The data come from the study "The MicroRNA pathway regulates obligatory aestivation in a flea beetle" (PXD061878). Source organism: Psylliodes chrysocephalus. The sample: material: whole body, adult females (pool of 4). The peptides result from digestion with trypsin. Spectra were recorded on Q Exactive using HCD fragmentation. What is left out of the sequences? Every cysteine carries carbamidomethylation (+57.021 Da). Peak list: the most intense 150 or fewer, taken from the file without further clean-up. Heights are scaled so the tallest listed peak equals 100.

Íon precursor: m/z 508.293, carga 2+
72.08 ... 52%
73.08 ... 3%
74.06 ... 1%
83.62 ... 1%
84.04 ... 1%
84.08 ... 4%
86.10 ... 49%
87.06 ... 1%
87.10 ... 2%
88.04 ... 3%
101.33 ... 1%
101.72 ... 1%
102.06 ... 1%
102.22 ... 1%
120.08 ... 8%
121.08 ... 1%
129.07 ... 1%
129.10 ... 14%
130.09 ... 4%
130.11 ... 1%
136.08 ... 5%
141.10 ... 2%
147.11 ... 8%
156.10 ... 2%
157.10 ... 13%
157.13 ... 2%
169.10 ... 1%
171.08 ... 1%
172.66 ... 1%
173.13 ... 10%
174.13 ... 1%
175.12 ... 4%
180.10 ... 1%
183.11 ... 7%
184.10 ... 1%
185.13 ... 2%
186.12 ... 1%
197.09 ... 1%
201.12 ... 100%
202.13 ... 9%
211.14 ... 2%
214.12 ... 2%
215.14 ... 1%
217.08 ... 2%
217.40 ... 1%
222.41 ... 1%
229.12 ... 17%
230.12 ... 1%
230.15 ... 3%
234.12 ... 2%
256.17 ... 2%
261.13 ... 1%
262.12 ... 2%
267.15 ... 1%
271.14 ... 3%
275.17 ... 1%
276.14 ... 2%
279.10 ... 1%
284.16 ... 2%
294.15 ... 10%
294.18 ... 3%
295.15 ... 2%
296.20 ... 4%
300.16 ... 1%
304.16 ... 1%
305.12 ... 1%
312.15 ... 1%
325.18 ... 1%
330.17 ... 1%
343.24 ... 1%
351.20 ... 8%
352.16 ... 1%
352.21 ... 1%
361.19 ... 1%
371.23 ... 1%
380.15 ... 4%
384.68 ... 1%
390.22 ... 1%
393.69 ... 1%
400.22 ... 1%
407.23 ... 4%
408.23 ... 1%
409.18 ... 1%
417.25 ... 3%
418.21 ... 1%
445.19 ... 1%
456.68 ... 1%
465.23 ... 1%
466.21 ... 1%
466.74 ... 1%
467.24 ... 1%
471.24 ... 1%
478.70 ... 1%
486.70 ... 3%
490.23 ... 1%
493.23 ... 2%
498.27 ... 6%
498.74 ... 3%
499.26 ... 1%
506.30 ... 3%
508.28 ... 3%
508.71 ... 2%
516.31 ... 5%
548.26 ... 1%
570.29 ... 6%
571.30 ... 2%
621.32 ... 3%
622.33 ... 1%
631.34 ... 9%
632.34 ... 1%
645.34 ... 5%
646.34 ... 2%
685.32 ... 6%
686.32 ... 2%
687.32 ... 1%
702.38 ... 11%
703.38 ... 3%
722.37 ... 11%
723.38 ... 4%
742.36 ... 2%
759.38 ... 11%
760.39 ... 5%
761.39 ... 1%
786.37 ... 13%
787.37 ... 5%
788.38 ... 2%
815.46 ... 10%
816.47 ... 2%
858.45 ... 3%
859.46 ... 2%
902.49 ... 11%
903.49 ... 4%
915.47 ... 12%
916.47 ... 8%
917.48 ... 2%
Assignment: ISLADVLER
ID confidence: confident
Chemical formula: C44H78N12O15; Calculated monoisotopic mass: 1014.5710 Da; Neutral mass: 1014.571 Da
Fragment ions: b(2) = 201.12; imm(V) = 72.08; imm(L/I) = 86.10; y(6) = 702.38; y(8) = 902.49; a(2) = 173.13; y(7) = 815.46; b(2) M+1 = 202.13; y(5) = 631.34; b(2)-H2O = 183.11; y(4) = 516.31; y(1) = 175.12; b(3)-H2O = 296.20; y(8) M+1 = 903.49; imm(D) = 88.04; y(3) = 417.25; imm(V) M+1 = 73.08; y(6) M+1 = 703.38; internal LA-CO = 157.13; y(7) M+1 = 816.47; internal LA = 185.13; imm(L/I) M+1 = 87.10; y(5) M+1 = 632.34; imm(E-H2O) = 84.04; imm(E) = 102.06; y(3)-NH3 = 400.22; internal LAD = 300.16; y(2) = 304.16; a(2) M+1 = 174.13
Looks chimeric with: VGVNFFGFK (2+), giving y(1) = 147.11; b(2) = 157.10; b(3) = 256.17; y(2) = 294.18; y(3) = 351.20; y(4) = 498.27; y(5) = 645.34; y(6) = 759.38; y(7) = 858.45; y(8) = 915.47